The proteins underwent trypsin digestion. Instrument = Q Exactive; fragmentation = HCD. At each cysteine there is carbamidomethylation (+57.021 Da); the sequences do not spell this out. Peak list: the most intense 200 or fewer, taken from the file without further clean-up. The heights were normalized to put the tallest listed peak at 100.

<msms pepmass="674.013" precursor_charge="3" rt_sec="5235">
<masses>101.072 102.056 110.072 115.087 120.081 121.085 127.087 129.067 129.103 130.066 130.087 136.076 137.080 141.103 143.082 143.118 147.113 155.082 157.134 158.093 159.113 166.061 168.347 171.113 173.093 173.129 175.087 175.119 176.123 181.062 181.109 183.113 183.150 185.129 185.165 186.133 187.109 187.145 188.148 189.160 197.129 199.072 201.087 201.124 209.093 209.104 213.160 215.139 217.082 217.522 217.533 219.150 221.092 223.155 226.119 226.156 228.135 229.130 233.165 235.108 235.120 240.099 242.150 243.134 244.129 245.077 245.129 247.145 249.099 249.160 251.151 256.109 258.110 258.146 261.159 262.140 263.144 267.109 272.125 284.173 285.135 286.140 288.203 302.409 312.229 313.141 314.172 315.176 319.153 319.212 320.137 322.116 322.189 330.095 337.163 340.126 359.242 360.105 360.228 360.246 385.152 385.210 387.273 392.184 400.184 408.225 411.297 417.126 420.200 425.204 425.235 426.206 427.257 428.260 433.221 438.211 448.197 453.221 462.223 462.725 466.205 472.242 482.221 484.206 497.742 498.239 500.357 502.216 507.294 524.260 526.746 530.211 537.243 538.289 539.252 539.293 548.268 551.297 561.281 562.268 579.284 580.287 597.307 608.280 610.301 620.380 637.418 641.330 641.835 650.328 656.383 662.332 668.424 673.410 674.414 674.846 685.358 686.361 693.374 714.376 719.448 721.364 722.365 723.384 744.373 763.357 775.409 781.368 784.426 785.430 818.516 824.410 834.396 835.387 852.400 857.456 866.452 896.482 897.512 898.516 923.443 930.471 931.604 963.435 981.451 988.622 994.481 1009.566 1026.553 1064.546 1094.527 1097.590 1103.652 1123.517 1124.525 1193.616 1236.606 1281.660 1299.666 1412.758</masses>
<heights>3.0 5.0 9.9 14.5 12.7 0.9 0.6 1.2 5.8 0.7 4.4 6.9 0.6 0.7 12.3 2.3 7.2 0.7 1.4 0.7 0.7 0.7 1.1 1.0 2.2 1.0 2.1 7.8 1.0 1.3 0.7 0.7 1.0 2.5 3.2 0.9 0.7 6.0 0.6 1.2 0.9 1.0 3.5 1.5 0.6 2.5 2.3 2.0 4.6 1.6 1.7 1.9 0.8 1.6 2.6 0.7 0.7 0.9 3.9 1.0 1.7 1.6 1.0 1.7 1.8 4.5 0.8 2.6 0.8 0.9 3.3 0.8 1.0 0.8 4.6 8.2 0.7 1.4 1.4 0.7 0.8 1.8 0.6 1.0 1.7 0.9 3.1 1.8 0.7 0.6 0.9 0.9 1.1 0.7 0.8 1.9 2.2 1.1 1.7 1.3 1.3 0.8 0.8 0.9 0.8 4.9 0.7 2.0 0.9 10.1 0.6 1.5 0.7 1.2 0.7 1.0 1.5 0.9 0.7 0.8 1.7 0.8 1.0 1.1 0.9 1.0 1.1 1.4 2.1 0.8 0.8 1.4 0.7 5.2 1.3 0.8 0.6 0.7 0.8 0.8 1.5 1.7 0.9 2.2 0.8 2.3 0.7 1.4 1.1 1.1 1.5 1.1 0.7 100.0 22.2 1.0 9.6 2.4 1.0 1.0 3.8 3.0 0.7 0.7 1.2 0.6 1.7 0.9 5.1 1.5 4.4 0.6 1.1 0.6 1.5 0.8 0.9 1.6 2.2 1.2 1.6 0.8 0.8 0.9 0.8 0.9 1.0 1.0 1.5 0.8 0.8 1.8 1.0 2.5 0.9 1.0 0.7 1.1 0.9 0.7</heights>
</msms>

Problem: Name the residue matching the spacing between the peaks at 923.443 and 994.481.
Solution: The spacing comes out at 71.038. That corresponds to alanine (A), residue mass 71.037.

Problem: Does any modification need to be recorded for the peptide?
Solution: Yes. Present: oxidation on W8.

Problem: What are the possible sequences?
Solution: AAEQAHLW(ox)AELVFLYDK
Certainty: 90%

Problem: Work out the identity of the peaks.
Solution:
* 115.087 = a2
* 120.081 = F immonium
* 143.082 = b2
* 425.204 = y3
* 110.072 = H immonium
* 685.358 = y5
* 262.140 = y2
* 147.113 = y1
* 136.076 = Y immonium
* 129.103 = y1-H2O
* 538.289 = y4
* 784.426 = y6
* 102.056 = E immonium
* 261.159 = internal-FL
* 130.087 = y1-NH3
* 233.165 = internal-FL-CO
* 201.087 = internal-AE
* 251.151 = internal-HL
* 185.165 = internal-LV-CO
* 314.172 = internal-AEL
* 101.072 = Q immonium
* 721.364 = b7
* 247.145 = internal-VF
* 209.104 = internal-AH
* 1123.517 = b10
* 686.361 = y5 isotope
* 213.160 = internal-LV
* 608.280 = b6
* 897.512 = y7
* 173.093 = internal-AE-CO
* 215.139 = internal-EL-CO
* 219.150 = internal-VF-CO
* 244.129 = a3
* 1097.590 = y9
* 580.287 = a6
* 360.228 = internal-LVF
* 466.205 = internal-EQAH
* 775.409 = y12++
* 243.134 = internal-EL
* 223.155 = internal-HL-CO
* 923.443 = b8
* 240.099 = internal-EQ-H2O
* 426.206 = y3 isotope
* 1026.553 = y8
* 785.430 = y6 isotope
* 272.125 = b3
* 641.330 = y10-H2O++
* 539.252 = internal-FLYD
* 898.516 = y7 isotope
* 322.189 = internal-AHL
* 1281.660 = y10-H2O
* 641.835 = y10-H2O++ isotope
* 258.110 = internal-EQ
* 994.481 = b9
* 693.374 = a7
* 392.184 = internal-LYD
* 1299.666 = y10
* 121.085 = F immonium isotope
* 453.221 = b8-H2O++
* 1124.525 = b10 isotope
* 497.742 = b9++
* 524.260 = internal-AHLW(ox)
* 930.471 = y15-H2O++
* 539.293 = y4 isotope
* 462.725 = b8++ isotope
* 400.184 = b4
* 337.163 = internal-QAH
* 562.268 = b10++
* 181.109 = internal-AH-CO
* 462.223 = b8++
* 263.144 = y2 isotope
* 1236.606 = b11
* 1412.758 = y11
* 722.365 = b7 isotope
* 137.080 = Y immonium isotope

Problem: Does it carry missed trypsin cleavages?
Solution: No.